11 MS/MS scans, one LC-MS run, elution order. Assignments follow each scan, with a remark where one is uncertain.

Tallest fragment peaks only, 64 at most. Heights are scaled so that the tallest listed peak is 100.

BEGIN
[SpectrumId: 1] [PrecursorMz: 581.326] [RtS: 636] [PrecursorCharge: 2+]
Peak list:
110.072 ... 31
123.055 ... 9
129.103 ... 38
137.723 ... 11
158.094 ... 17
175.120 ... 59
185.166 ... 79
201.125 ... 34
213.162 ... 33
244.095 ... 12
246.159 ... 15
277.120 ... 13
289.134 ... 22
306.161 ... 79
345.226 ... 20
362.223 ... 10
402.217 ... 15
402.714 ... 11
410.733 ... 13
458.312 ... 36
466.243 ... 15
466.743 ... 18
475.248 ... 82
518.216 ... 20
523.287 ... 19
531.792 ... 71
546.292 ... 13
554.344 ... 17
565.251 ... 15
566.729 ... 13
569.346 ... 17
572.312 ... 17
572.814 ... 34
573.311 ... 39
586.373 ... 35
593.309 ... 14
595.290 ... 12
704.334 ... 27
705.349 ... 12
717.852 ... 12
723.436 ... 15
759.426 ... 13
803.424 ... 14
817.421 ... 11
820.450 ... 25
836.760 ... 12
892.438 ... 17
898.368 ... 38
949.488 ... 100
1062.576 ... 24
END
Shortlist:
1) VLEN[Ammonia-loss]HQLVAR (75%)
Labelled peaks:
* 175.12 = y1
* 246.16 = y2
* 345.23 = y3
* 458.31 = y4
* 586.37 = y5
* 723.44 = y6
* 362.22 = y6 2+
* 820.45 = y7
* 410.73 = y7 2+
* 949.49 = y8
* 475.25 = y8 2+
* 1062.58 = y9
* 531.79 = y9 2+
* 213.16 = b2
* 704.33 = b6
* 817.42 = b7
* 158.09 = y1-NH3
* 569.35 = y5-NH3
* 803.42 = y7-NH3
* 402.22 = y7-NH3 2+
* 466.24 = y8-H2O 2+
* 466.74 = y8-NH3 2+
* 523.29 = y9-NH3 2+
* 185.17 = a2
* 572.31 = precursor-H2O 2+
* 572.81 = precursor-NH3 2+
* 110.07 = imm H
* 573.31 = precursor-NH3 2+ 13C

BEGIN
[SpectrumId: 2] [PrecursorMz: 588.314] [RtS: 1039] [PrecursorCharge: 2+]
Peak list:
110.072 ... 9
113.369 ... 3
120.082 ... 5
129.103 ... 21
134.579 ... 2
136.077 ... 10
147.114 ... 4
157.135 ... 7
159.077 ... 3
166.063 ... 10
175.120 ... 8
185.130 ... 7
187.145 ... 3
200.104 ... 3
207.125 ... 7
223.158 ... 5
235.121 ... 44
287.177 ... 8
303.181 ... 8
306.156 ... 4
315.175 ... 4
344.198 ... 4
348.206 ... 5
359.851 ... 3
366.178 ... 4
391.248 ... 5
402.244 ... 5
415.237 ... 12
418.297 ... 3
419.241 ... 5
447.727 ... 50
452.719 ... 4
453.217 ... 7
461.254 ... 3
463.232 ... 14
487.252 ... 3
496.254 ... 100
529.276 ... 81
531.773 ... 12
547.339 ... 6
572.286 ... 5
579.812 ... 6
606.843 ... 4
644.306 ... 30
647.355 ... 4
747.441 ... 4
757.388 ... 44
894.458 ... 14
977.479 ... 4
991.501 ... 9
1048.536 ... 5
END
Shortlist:
1) IAPHIDPEAGR (99%)
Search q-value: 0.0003
Source protein: AmmeMemoRadiSam system protein B (amrB, A0A4P6HHY8)
Residues whose order the peaks leave open: P7-E8, A9-G10
Labelled peaks:
* 175.12 = y1
* 303.18 = y3
* 529.28 = y5
* 644.31 = y6
* 757.39 = y7
* 447.73 = y8 2+
* 991.50 = y9
* 496.25 = y9 2+
* 531.77 = y10 2+
* 185.13 = b2
* 419.24 = b4
* 647.36 = b6
* 487.25 = y9-H2O 2+
* 315.18 = b6-H2O 2+
* 157.14 = a2
* 391.25 = a4
* 207.13 = int(PH-CO)
* 235.12 = int(PH)
* 306.16 = int(APH)
* 348.21 = int(PHI)
* 366.18 = int(HID)
* 463.23 = int(PHID)
* 110.07 = imm H

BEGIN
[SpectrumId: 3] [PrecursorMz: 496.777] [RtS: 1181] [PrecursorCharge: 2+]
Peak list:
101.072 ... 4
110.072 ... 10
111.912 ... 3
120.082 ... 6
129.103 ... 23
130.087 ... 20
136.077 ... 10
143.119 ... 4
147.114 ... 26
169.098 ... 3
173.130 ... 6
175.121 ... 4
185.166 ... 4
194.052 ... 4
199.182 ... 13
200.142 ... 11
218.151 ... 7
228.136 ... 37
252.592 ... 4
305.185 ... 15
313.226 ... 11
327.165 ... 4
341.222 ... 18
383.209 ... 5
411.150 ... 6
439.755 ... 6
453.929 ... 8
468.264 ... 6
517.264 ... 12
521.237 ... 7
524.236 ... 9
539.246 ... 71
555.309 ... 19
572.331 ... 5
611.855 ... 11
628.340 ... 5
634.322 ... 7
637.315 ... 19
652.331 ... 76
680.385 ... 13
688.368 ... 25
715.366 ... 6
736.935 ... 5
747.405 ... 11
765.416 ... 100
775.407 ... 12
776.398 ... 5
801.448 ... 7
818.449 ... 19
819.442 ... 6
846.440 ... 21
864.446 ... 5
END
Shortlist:
1) GGIIIPDSAK and a sodium ion in place of a proton (+21.982 Da), position not fixed by the fragments (90%)
Source protein: Co-chaperonin GroES (groES, A0A4P6HPJ2)
Labelled peaks:
* 147.11 = y1
* 218.15 = y2
* 305.19 = y3
* 539.25 = y5
* 652.33 = y6
* 765.42 = y7
* 383.21 = y7 2+
* 439.76 = y8 2+
* 468.26 = y9 2+
* 228.14 = b3
* 341.22 = b4
* 688.37 = b7
* 775.41 = b8
* 846.44 = b9
* 129.10 = y1-H2O
* 130.09 = y1-NH3
* 521.24 = y5-H2O
* 634.32 = y6-H2O
* 747.41 = y7-H2O
* 200.14 = a3
* 313.23 = a4
* 818.45 = a9

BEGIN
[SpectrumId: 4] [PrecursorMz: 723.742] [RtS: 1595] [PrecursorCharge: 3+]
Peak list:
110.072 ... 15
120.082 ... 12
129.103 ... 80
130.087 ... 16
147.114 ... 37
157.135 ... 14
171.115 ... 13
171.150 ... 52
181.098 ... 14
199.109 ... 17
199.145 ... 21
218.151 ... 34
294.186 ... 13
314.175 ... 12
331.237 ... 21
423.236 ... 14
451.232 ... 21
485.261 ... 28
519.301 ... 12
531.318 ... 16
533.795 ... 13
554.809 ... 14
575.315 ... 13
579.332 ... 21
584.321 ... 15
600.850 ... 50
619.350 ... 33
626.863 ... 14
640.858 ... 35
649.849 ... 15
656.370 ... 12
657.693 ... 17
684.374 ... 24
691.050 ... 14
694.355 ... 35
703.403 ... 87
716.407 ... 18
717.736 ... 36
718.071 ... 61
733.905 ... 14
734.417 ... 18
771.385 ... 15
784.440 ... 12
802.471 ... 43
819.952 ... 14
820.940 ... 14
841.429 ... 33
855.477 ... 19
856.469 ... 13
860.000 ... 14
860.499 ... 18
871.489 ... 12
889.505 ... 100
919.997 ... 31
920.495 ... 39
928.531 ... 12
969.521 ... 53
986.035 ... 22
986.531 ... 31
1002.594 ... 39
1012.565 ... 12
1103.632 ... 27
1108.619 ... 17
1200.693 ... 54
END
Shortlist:
1) VVDHKDFKPTLSVTAAELAK (99%)
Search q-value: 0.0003
Source protein: Adenylyl-sulfate reductase subunit alpha (aprA, A0A4P6HRV0)
Residues whose order the peaks leave open: none
Labelled peaks:
* 147.11 = y1
* 218.15 = y2
* 331.24 = y3
* 531.32 = y5
* 703.40 = y7
* 802.47 = y8
* 889.51 = y9
* 1002.59 = y10
* 1103.63 = y11
* 1200.69 = y12
* 600.85 = y12 2+
* 860.00 = y16 2+
* 928.53 = y17 2+
* 619.35 = y17 3+
* 986.04 = y18 2+
* 657.69 = y18 3+
* 199.15 = b2
* 314.18 = b3
* 451.23 = b4
* 579.33 = b5
* 694.36 = b6
* 841.43 = b7
* 969.52 = b8
* 485.26 = b8 2+
* 533.80 = b9 2+
* 584.32 = b10 2+
* 640.86 = b11 2+
* 684.37 = b12 2+
* 733.91 = b13 2+
* 784.44 = b14 2+
* 819.95 = b15 2+
* 855.48 = b16 2+
* 920.00 = b17 2+
* 129.10 = y1-H2O
* 130.09 = y1-NH3
* 871.49 = y9-H2O
* 575.32 = b10-H2O 2+
* 171.15 = a2
* 423.24 = a4
* 717.74 = precursor-H2O 3+
* 718.07 = precursor-NH3 3+
* 171.12 = int(PT-CO)
* 181.10 = int(PT-H2O)
* 199.11 = int(PT)
* 110.07 = imm H
* 120.08 = imm F
* 860.50 = y16 2+ 13C
* 920.50 = b17 2+ 13C
* 986.53 = y18 2+ 13C

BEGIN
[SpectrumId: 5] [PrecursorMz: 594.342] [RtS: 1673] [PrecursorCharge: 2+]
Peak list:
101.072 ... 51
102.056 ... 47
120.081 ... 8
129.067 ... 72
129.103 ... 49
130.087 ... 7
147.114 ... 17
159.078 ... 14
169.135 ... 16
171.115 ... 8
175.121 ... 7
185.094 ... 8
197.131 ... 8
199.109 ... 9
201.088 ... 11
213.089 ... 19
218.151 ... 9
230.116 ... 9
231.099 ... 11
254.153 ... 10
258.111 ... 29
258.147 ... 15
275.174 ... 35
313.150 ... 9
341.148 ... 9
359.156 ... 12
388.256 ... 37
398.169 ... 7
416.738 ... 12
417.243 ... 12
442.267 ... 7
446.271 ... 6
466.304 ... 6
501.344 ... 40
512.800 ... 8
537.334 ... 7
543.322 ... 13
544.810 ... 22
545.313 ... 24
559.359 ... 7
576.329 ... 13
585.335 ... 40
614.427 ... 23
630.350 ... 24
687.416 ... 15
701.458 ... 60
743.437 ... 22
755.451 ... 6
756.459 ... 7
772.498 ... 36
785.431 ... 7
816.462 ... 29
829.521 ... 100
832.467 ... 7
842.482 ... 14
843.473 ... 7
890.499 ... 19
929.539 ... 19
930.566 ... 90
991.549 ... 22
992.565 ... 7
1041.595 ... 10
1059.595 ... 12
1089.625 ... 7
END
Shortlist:
1) GAETGASILLGAK (99%)
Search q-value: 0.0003
Source protein: Dissimilatory-type sulfite reductase subunit alpha (dsrA, A0A4P6I528)
Residues whose order the peaks leave open: G1-A2
Labelled peaks:
* 147.11 = y1
* 218.15 = y2
* 275.17 = y3
* 388.26 = y4
* 501.34 = y5
* 614.43 = y6
* 701.46 = y7
* 772.50 = y8
* 829.52 = y9
* 930.57 = y10
* 1059.60 = y11
* 129.07 = b2
* 258.11 = b3
* 359.16 = b4
* 129.10 = y1-H2O
* 130.09 = y1-NH3
* 258.15 = y3-NH3
* 1041.60 = y11-H2O
* 341.15 = b4-H2O
* 398.17 = b5-H2O
* 101.07 = a2
* 230.12 = a3
* 585.34 = precursor-H2O 2+
* 159.08 = int(TG)
* 171.12 = int(LG)
* 201.09 = int(AE)
* 213.09 = int(ET-H2O)
* 231.10 = int(ET)
* 102.06 = imm E

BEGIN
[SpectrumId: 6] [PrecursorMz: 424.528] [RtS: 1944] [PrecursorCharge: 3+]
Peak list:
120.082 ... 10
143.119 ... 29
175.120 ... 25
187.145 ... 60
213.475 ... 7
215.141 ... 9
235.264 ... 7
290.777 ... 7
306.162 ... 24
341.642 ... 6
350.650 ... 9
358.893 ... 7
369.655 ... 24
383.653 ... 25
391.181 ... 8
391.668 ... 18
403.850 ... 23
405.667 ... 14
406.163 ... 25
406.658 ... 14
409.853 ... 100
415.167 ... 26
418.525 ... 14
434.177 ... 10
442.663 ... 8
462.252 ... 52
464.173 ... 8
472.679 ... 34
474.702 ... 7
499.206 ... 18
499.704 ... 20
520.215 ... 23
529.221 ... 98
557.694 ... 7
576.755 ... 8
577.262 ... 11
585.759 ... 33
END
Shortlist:
1) TLLDEAEGVMR + a calcium ion in place of two protons (+37.947 Da) (site open) (90%)
Source protein: ATP synthase subunit delta (atpH, A0A4V0YR96)
Labelled peaks:
* 175.12 = y1
* 306.16 = y2
* 462.25 = y4
* 415.17 = y7 2+
* 472.68 = y8 2+
* 529.22 = y9 2+
* 585.76 = y10 2+
* 215.14 = b2
* 406.16 = y7-H2O 2+
* 406.66 = y7-NH3 2+
* 464.17 = y8-NH3 2+
* 520.22 = y9-H2O 2+
* 576.76 = y10-H2O 2+
* 187.15 = a2
* 418.53 = precursor-H2O 3+

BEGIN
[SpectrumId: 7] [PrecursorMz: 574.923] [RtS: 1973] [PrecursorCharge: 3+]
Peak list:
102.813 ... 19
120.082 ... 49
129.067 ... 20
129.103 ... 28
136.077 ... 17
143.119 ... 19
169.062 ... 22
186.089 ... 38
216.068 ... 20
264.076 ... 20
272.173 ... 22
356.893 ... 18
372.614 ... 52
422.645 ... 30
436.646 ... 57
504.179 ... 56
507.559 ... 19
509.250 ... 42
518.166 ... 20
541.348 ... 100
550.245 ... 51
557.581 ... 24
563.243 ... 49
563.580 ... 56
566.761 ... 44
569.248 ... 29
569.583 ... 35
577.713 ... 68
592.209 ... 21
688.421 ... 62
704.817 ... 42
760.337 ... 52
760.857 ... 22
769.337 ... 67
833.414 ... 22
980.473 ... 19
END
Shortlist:
1) GQEFEDQYFGVIPR + a calcium ion in place of two protons (+37.947 Da) (site open) (40%)
Labelled peaks:
* 272.17 = y2
* 541.35 = y5
* 688.42 = y6
* 566.76 = y9 2+
* 704.82 = y11 2+
* 769.34 = y12 2+
* 186.09 = b2
* 760.34 = y12-H2O 2+
* 169.06 = b2-NH3
* 569.25 = precursor-NH3 3+
* 120.08 = imm F
* 136.08 = imm Y
* 569.58 = precursor-NH3 3+ 13C

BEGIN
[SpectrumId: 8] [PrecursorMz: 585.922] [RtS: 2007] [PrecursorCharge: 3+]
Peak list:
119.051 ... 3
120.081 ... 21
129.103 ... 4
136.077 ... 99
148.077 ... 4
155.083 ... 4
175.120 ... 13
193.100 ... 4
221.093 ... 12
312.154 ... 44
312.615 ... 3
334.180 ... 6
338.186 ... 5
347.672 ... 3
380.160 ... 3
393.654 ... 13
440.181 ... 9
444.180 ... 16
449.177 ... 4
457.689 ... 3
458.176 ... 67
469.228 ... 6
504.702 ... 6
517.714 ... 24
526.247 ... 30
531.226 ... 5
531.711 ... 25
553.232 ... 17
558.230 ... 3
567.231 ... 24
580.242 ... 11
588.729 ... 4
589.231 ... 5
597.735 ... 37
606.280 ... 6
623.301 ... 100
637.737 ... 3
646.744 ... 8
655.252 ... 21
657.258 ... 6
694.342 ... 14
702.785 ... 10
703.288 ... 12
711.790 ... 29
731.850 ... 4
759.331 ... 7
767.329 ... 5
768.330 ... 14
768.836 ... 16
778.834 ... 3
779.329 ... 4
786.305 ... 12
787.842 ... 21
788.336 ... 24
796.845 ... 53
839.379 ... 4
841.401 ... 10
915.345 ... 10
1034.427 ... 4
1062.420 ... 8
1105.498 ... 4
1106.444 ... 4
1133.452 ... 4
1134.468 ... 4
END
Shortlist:
1) YGIIDGEEFAPGMYR, carrying a calcium ion in place of two protons (+37.947 Da) at an undetermined site (90%)
Source protein: UTP--glucose-1-phosphate uridylyltransferase (galU, A0A4P6HL27)
Labelled peaks:
* 175.12 = y1
* 338.19 = y2
* 469.23 = y3
* 526.25 = y4
* 623.30 = y5
* 312.15 = y5 2+
* 694.34 = y6
* 347.67 = y6 2+
* 841.40 = y7
* 597.74 = y10 2+
* 655.25 = y11 2+
* 711.79 = y12 2+
* 768.33 = y13 2+
* 796.85 = y14 2+
* 221.09 = b2
* 334.18 = b3
* 786.31 = b7
* 915.35 = b8
* 1062.42 = b9
* 1133.45 = b10
* 606.28 = y5-NH3
* 588.73 = y10-H2O 2+
* 646.74 = y11-NH3 2+
* 702.79 = y12-H2O 2+
* 759.33 = y13-H2O 2+
* 787.84 = y14-H2O 2+
* 788.34 = y14-NH3 2+
* 193.10 = a2
* 1034.43 = a9
* 580.24 = precursor-NH3 3+
* 155.08 = int(PG)
* 120.08 = imm F
* 136.08 = imm Y
* 589.23 = y10-H2O 2+ 13C
* 703.29 = y12-H2O 2+ 13C
* 768.84 = y13 2+ 13C

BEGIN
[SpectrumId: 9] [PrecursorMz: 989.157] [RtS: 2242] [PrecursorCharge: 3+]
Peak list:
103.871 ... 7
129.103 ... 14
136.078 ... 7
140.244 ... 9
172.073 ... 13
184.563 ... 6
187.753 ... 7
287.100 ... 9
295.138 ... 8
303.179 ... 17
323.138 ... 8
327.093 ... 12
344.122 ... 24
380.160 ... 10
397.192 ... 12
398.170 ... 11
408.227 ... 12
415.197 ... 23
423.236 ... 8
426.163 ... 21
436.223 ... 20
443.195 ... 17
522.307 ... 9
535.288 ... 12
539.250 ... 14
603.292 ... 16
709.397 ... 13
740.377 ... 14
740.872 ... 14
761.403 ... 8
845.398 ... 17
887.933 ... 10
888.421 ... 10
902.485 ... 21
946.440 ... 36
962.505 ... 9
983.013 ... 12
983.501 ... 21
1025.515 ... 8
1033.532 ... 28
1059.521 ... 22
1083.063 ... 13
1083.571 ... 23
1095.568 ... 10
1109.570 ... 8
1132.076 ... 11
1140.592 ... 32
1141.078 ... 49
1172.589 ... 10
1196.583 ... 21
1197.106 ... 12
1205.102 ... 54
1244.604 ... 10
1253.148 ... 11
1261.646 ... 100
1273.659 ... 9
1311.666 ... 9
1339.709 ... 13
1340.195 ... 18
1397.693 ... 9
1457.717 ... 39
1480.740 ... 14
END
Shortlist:
1) NGDGVLEDVTGRPFSFTILTNQGNEQR with an M+1 precursor (99%)
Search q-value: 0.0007
Source protein: Peptide-binding protein (C3Y92_03990, A0A4P6HJ31)
Residues whose order the peaks leave open: N1-G2, G11-F14, S15-F16, T17-I18, N21-Q22, G23-E25, Q26-R27
Labelled peaks:
* 303.18 = y2
* 603.29 = y5
* 845.40 = y7
* 946.44 = y8
* 1059.52 = y9
* 1273.66 = y11
* 983.01 = y17 2+
* 1033.53 = y18 2+
* 1083.06 = y19 2+
* 1140.59 = y20 2+
* 1205.10 = y21 2+
* 1261.65 = y22 2+
* 1339.71 = y24 2+
* 172.07 = b2
* 287.10 = b3
* 344.12 = b4
* 443.20 = b5
* 1457.72 = b14
* 415.20 = y3-NH3
* 1132.08 = y20-NH3 2+
* 1196.58 = y21-NH3 2+
* 1253.15 = y22-NH3 2+
* 327.09 = b4-NH3
* 426.16 = b5-NH3
* 539.25 = b6-NH3
* 887.93 = b17-H2O 2+
* 888.42 = b17-NH3 2+
* 1083.57 = y19 2+ 13C

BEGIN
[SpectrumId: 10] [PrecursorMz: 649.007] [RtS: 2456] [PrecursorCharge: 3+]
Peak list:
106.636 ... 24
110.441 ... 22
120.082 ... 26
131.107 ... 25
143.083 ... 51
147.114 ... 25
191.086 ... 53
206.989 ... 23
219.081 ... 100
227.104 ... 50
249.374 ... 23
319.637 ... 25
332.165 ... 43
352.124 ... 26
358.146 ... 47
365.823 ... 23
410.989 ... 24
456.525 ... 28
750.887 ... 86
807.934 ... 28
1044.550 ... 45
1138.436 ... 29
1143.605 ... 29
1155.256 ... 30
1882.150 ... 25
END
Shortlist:
1) SMILPEMVGLTFAVHN[Deamidated]GK (75%)
Labelled peaks:
* 147.11 = y1
* 1044.55 = y10
* 750.89 = y14 2+
* 219.08 = b2
* 332.17 = b3
* 191.09 = a2
* 227.10 = int(PE)
* 358.15 = int(PEM)
* 120.08 = imm F

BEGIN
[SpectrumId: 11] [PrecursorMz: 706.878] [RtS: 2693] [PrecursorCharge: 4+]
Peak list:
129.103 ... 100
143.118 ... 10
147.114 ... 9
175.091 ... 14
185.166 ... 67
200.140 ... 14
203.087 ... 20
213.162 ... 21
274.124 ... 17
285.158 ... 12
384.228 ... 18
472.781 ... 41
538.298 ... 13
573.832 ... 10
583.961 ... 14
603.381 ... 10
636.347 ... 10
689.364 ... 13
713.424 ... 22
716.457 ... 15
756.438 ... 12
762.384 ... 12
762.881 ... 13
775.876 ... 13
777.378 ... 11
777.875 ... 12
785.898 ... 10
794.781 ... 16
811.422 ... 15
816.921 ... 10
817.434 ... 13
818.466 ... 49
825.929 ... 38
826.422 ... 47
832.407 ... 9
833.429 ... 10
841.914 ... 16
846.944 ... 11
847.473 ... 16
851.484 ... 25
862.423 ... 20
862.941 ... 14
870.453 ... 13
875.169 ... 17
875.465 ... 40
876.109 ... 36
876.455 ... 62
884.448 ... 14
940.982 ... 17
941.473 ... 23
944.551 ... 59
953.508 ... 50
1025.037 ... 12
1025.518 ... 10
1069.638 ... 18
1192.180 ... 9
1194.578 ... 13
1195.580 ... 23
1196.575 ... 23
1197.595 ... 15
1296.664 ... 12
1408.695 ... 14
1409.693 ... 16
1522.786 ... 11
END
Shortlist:
1) AKGYIDKGELVPDEITIPMILETLK + a potassium ion in place of a proton (+37.956 Da) (site open) (40%)
Labelled peaks:
* 147.11 = y1
* 603.38 = y5
* 716.46 = y6
* 944.55 = y8
* 472.78 = y8 2+
* 825.93 = y14 2+
* 875.47 = y15 2+
* 1025.04 = y18 2+
* 200.14 = b2
* 538.30 = b10 2+
* 636.35 = b12 2+
* 777.38 = b14 2+
* 884.45 = b16 2+
* 940.98 = b17 2+
* 129.10 = y1-H2O
* 816.92 = y14-H2O 2+
* 777.88 = b14 2+ 13C

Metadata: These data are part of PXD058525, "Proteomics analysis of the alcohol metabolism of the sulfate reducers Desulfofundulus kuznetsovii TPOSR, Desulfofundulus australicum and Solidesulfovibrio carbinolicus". The sample: material: cells; genotype: wild type; treatment: electron donor: ethanol; dose: 20 mM; medium: sulfate basal medium with cobalt and vitamin B12; time: mid-exponential phase. Enzyme used for proteolysis: trypsin. Spectra were recorded on Orbitrap Exploris 480 using HCD fragmentation.